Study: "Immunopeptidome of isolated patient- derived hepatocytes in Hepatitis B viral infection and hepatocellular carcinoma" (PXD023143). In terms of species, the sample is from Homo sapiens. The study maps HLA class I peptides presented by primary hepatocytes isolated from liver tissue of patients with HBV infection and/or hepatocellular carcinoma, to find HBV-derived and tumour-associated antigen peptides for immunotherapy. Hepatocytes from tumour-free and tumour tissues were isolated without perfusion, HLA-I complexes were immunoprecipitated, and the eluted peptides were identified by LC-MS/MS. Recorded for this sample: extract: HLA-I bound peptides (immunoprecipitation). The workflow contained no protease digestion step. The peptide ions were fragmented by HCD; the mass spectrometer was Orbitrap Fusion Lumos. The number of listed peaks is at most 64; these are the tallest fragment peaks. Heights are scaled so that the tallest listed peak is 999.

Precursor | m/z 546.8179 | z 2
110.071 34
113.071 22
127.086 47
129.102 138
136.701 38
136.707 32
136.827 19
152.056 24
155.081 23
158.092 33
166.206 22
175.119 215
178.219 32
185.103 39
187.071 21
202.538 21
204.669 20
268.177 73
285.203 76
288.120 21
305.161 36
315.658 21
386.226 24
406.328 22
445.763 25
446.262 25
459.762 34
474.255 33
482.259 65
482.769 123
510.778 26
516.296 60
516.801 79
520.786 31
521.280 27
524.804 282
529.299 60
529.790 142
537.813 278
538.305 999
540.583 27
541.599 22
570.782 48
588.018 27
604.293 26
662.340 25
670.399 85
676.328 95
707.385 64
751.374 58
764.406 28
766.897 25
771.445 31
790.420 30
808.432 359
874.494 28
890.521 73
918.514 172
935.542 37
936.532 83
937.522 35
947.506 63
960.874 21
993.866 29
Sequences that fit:
* KRTGVQTFR	0.99
Modified residues: none; Formula: C47H81N17O13; Matched intensity: 58%; Bond coverage: 6 of 8; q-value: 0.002; Neutral mass: 1091.621 Da; Order taken from the database: G4-Q6
Ion assignments:
110.071 34 none
113.071 22 none
127.086 47 none
129.102 138 none
136.701 38 none
136.707 32 none
136.827 19 none
152.056 24 none
155.081 23 none
158.092 33 y1-NH3+
166.206 22 none
175.119 215 y1+
178.219 32 none
185.103 39 none
187.071 21 none
202.538 21 none
204.669 20 none
268.177 73 b2-NH3+
285.203 76 b2+
288.120 21 none
305.161 36 y2-NH3+
315.658 21 none
386.226 24 b7++
406.328 22 none
445.763 25 none
446.262 25 none
459.762 34 b8++
474.255 33 y8-NH3++
482.259 65 none
482.769 123 y8++
510.778 26 none
516.296 60 none
516.801 79 none
520.786 31 none
521.280 27 none
524.804 282 none
529.299 60 none
529.790 142 none
537.813 278 precursor-H2O++
538.305 999 precursor-NH3++
540.583 27 none
541.599 22 none
570.782 48 none
588.018 27 none
604.293 26 none
662.340 25 none
670.399 85 b6+
676.328 95 none
707.385 64 y6+
751.374 58 none
764.406 28 none
766.897 25 none
771.445 31 b7+
790.420 30 y7-H2O+
808.432 359 y7+
874.494 28 none
890.521 73 a8+
918.514 172 b8+
935.542 37 none
936.532 83 none
937.522 35 none
947.506 63 y8-NH3+
960.874 21 none
993.866 29 none